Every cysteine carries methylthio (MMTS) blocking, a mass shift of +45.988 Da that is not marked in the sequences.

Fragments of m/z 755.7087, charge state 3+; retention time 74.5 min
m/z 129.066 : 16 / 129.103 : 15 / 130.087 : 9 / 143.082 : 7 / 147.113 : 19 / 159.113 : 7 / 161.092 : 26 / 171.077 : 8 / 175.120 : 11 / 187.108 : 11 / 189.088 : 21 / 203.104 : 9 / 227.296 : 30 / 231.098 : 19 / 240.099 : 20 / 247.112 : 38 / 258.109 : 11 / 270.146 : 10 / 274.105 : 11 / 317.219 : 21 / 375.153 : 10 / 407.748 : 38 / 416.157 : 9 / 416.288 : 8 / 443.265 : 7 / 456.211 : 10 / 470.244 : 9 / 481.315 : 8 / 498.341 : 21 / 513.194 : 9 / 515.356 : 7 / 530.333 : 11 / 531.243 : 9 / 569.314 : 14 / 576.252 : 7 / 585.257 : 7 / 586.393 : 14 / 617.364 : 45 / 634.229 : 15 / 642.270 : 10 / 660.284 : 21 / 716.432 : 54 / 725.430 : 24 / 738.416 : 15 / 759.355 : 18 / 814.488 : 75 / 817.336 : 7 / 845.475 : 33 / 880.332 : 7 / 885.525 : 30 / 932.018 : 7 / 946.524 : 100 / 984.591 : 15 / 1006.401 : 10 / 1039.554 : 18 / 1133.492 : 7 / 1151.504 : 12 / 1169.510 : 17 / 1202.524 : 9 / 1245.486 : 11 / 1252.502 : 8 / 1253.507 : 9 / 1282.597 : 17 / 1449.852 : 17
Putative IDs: {"VSTQDEVTSADSVTEVSNVGLK": "99%"}
PTMs: none
Chemical formula: C93H157N25O40
Theoretical neutral mass: 2264.1020 Da
Mass error: +1.0 ppm
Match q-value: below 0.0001
Observed mass: 2264.104 Da
Stretches of unproven order: V1-S2, T3-D5, T8-D11, S12-V13, G20-L21
Peak assignments: 147.113 -> y1, 317.219 -> y3, 159.113 -> y3²⁺, 416.288 -> y4, 530.333 -> y5, 617.364 -> y6, 716.432 -> y7, 845.475 -> y8, 946.524 -> y9, 187.108 -> b2, 531.243 -> b5, 660.284 -> b6, 759.355 -> b7, 1133.492 -> b11, 129.103 -> y1-H2O, 130.087 -> y1-NH3, 270.146 -> b3-H2O, 642.270 -> b6-H2O, 1202.524 -> b12-H2O, 274.105 -> int SAD, 375.153 -> int TSAD

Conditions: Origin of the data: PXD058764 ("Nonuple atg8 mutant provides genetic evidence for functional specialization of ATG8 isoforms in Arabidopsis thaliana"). In terms of species, the sample is from Arabidopsis thaliana. Experimental condition: strain: Col-0; material: seedlings, 7-day-old; extract: streptavidin pull-down of biotinylated proteins, on-bead trypsin digest. The proteins underwent trypsin digestion. Instrument = Orbitrap Exploris 480; fragmentation = HCD.